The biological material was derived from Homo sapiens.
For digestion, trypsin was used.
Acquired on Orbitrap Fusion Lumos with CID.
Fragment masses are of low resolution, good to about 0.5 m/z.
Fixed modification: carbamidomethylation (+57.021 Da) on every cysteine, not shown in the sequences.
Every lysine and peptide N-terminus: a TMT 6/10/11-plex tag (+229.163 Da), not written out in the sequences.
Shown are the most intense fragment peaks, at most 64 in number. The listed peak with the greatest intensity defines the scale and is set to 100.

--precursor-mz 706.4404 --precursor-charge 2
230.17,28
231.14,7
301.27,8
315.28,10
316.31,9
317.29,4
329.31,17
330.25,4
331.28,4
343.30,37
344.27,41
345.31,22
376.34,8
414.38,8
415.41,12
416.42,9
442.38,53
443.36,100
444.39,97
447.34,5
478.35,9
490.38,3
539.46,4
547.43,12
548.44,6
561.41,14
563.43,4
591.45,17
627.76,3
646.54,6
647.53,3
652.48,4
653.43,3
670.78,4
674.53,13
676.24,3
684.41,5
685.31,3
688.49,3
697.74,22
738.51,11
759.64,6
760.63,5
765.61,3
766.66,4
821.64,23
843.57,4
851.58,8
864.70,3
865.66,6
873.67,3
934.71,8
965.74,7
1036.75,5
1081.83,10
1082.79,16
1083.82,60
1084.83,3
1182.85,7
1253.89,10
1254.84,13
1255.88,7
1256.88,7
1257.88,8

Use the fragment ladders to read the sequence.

The precursor ion (m/z 706.4404, charge 2+) has a neutral mass of 1410.866 Da.

The y ladder begins at 19.018 (water plus a proton) and is read from the C-terminus:
y1 376.34: +357.32 = K(+229.16)
y2 447.34: +71.00 = A
y3 561.41: +114.07 = N
y4 674.53: +113.12 = L/I
y5 821.64: +147.11 = F
y6 934.71: +113.07 = L/I
y7 1081.83: +147.12 = F
From the last y ion to the intact peptide (MH+): 330.04 = T with the terminal +229.16

The b ladder begins at 1.007 (a proton) and is read from the N-terminus:
b1 331.28: +330.27 = T with the terminal +229.16
b2 478.35: +147.07 = F
b3 591.45: +113.10 = L/I
b4 738.51: +147.06 = F
b5 851.58: +113.07 = L/I
b6 965.74: +114.16 = N
b7 1036.75: +71.01 = A
MH+ - H2O - last b ion: 357.11 = K(+229.16)

The peptide that matches is TFIFLNAK, with a calculated mass of 1410.864 Da. Caveat: nothing in these steps tells L from I.

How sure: near certain
Marked peaks: 331.28 b1+ | 376.34 y1+ | 447.34 y2+ | 478.35 b2+ | 561.41 y3+ | 563.43 a3+ | 591.45 b3+ | 674.53 y4+ | 697.74 precursor-H2O++ | 738.51 b4+ | 821.64 y5+ | 851.58 b5+ | 934.71 y6+ | 965.74 b6+ | 1036.75 b7+ | 1081.83 y7+